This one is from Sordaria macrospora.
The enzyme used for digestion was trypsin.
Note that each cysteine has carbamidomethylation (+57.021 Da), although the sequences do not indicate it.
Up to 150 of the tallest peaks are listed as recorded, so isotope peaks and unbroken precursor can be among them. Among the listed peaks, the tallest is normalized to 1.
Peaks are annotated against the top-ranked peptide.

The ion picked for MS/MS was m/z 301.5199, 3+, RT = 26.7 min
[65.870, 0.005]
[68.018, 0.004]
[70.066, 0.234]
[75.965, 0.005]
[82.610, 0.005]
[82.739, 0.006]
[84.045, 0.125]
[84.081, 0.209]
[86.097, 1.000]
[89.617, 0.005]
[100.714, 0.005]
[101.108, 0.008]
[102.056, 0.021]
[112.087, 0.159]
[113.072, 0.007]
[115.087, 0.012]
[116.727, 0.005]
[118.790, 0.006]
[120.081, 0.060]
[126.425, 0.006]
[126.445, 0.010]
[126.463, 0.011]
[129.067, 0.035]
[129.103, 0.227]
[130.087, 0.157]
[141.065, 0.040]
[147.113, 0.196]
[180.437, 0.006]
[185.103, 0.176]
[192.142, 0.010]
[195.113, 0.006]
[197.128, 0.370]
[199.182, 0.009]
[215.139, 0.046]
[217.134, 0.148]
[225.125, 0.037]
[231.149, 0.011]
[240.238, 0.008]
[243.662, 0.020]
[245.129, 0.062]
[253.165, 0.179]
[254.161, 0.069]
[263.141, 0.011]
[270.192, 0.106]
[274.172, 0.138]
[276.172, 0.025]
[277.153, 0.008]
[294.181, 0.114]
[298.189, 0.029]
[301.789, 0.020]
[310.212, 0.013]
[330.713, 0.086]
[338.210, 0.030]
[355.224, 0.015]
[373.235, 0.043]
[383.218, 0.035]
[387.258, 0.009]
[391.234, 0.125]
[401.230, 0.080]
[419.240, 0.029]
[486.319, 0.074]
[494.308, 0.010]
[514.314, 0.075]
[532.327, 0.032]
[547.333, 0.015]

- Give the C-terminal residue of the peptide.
  Lysine [K].

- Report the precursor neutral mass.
  The neutral mass is 901.538 Da, from (m/z − 1.00728) × 3.

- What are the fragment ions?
  147.113 [y1 +K]; 294.181 [y2 +F]; 391.234 [y3 +P]; 547.333 [y4 +R]; 274.172 [y4²⁺]; 330.713 [y5²⁺ +L]; 387.258 [y6²⁺ +L]; 129.103 [y1-H2O]; 130.087 [y1-NH3]; 276.172 [y2-H2O]; 277.153 [y2-NH3]; 225.125 [b2-H2O]; 338.210 [b3-H2O]; 494.308 [b4-H2O]; 102.056 [a1]; 215.139 [a2]; 217.134 [internal PF-CO]; 245.129 [internal PF]; 254.161 [internal RP]; 270.192 [internal LR]; 401.230 [internal RPF]; 514.314 [internal LRPF]; 70.066 [P immonium]; 84.045 [E-H2O immonium]; 84.081 [K-NH3 immonium]; 86.097 [L/I immonium]; 101.108 [K immonium]; 112.087 [R-NH3 immonium]; 120.081 [F immonium]

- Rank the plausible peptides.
  ELLRPFK, very high, 99%

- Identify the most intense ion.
  Peak at m/z 86.097, assigned L/I immonium: the immonium ion of leucine or isoleucine.